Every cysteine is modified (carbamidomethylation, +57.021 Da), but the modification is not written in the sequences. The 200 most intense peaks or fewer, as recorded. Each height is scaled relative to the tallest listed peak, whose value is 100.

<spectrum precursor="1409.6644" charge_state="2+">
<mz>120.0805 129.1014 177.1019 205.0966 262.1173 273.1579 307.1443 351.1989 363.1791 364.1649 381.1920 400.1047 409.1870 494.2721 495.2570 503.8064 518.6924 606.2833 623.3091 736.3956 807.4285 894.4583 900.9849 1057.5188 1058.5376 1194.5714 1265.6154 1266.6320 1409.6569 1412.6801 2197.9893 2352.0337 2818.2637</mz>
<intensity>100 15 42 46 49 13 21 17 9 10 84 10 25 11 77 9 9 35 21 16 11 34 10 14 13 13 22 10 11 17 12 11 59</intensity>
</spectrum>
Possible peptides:
1. GFGFIAQDNGGQDVFAHYSAIQGSGFK	0.99
Formula: C128H180N34O39 | Calculated monoisotopic mass: 2817.3147 Da | Precursor error: -0.2 ppm | Explained intensity: 66% | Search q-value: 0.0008 | Measured neutral mass: 2817.314 Da
Assigned peaks: 120.0805 immonium F | 129.1014 y1-H2O | 177.1019 a2 | 205.0966 b2 | 262.1173 b3 | 351.1989 y3 | 409.1870 b4 | 495.2570 y5 | 606.2833 y6-NH3 | 623.3091 y6 | 736.3956 y7 | 807.4285 y8 | 894.4583 y9 | 1057.5188 y10 | 1194.5714 y11 | 1265.6154 y12 | 1409.6569 parent^2 | 1412.6801 y13

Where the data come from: Proteolysis was carried out with trypsin. Acquisition was done on Q Exactive. Fragment m/z values are singly charged equivalents where a charge could be assigned, and as recorded otherwise.